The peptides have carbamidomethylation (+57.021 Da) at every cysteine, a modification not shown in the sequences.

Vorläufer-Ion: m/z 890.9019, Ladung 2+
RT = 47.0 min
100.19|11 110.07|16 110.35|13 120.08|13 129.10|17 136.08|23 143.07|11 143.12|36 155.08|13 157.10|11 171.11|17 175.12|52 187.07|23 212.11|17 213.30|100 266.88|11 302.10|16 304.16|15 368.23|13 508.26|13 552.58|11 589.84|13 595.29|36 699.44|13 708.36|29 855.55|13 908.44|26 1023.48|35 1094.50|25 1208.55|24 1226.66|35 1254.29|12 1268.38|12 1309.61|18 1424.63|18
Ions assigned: {"175.12": "y1 +R", "304.16": "y2 +E", "508.26": "y4 +GF", "595.29": "y5 +S", "708.36": "y6 +L", "908.44": "y8 +EA", "1023.48": "y9 +D", "1094.50": "y10 +A", "1208.55": "y11 +N", "1309.61": "y12 +T", "1424.63": "y13 +D", "171.11": "b2 +GL", "143.12": "a2", "187.07": "internal GE", "302.10": "internal GED", "120.08": "immonium F"}
Putative peptide: GLGEDTNADEALSGFER
How sure: almost certain
Lower-ranked matches: none
Modified residues: none; Elemental formula: C73H113N21O31; Precursor error: -1.1 ppm; Backbone bonds with an ion: 12 of 16; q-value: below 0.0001; From protein: Uncharacterized protein Rv2030c (Rv2030c, P9WLM1); Residues: 320-336; Measured neutral mass: 1779.789 Da

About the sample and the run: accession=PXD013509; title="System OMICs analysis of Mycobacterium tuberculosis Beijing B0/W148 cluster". Species: Mycobacterium tuberculosis. Recorded for this sample: material: cells; medium: Middlebrook 7H9 with OADC; extract: whole-cell lysate, in-gel trypsin digest. The enzyme used for digestion was trypsin. Data were collected on Q Exactive.